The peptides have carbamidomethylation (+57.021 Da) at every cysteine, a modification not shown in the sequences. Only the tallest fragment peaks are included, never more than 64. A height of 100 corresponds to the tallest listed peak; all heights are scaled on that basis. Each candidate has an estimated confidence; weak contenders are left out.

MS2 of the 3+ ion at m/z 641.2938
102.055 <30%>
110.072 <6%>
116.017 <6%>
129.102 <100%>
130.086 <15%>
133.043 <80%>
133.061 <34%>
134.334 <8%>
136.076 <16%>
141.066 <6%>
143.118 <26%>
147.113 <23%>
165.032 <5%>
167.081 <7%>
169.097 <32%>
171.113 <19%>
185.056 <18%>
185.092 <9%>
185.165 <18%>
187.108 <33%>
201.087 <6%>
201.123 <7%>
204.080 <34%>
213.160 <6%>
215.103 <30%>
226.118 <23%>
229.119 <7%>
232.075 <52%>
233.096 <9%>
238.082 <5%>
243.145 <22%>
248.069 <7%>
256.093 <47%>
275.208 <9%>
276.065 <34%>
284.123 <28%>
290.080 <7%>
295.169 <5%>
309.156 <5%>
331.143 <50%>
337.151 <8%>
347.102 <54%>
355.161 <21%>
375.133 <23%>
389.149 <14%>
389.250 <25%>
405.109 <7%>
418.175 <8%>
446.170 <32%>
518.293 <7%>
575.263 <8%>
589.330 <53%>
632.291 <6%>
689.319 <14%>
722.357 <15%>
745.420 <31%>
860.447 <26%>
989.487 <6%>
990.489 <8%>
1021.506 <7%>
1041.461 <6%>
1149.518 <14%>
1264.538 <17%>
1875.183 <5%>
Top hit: VDCAVLDCEDGVAENKK
Probability: 99%
Chemical formula: C77H128N22O31S2
Calculated mass: 1920.8557 Da
Precursor mass error: +2.0 ppm
Intensity explained: 55%
Bonds covered: 14 of 16
Protein match: Citramalyl-CoA lyase, mitochondrial (Clybl, Q8R4N0)
Location: 65-81
Taxon: Mus musculus
Observed mass: 1920.860 Da
Order not fixed by the main ion series: V1-D2, G11-V12
Explained peaks: 129.10 y1-H2O, 133.04 imm(C(cam)), 347.10 int DCA, 589.33 y5, 331.14 int CAV, 187.11 a2, 446.17 b4, 745.42 y7, 215.10 b2, 102.06 imm(E), 860.45 y8, 389.25 y3, 147.11 y1, 375.13 b3, 1264.54 y11, 130.09 y1-NH3, 689.32 y12²⁺, 389.15 int LDC, 1149.52 y10, 275.21 y2, 418.18 a4, 575.26 y10²⁺, 518.29 y4, 405.11 int DCE, 989.49 y9, 295.17 y5²⁺

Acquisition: The sample under study is from Mus musculus. Conditions of this sample: fraction: SAX fraction pH 3. Proteolysis: trypsin. The spectra were recorded with HCD fragmentation.